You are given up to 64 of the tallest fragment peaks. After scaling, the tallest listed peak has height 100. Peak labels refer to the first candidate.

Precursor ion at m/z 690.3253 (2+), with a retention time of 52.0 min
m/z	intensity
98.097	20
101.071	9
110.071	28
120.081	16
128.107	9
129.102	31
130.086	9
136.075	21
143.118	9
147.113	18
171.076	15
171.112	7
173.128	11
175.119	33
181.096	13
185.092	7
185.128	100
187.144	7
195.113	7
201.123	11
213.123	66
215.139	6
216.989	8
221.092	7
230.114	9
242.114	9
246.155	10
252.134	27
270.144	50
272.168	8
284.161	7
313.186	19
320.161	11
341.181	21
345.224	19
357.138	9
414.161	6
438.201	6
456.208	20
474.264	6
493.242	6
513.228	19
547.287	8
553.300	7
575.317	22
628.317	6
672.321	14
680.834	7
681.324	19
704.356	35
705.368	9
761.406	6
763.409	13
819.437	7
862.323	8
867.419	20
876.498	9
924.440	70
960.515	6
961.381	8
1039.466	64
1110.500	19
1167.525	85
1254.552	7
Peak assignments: 98.097 = a1 | 136.075 = imm Y | 143.118 = internal GI-CO | 171.112 = internal GI | 175.119 = y1 | 185.128 = a2 | 195.113 = b2-H2O | 213.123 = b2 | 221.092 = internal GY | 252.134 = b3-H2O | 270.144 = b3 | 313.186 = a4 | 341.181 = b4 | 345.224 = y3 | 438.201 = b5-H2O | 456.208 = b5 | 474.264 = y4 | 513.228 = b6 | 575.317 = y5 | 681.324 = precursor-H2O++ | 704.356 = y6 | 867.419 = y7 | 924.440 = y8 | 1039.466 = y9 | 1110.500 = y10 | 1167.525 = y11 | 1254.552 = y12
Match: [Delta:H(2)C(2)]-VSGADGYETEGIR
Estimated confidence: 0.90
Monoisotopic mass: 1378.6365 Da
Error: -0.3 ppm
Matched intensity: 68%
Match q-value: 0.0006
From protein: DNA replication licensing factor MCM6 (Mcm6, P97311)
Organism: Mus musculus
Stretches of unproven order: G11-I12

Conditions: Origin (species): Mus musculus. The sample: strain: C57BL/6; material: jejunum enterocytes. The protein sample was treated with trypsin for digestion. Fragmentation | HCD.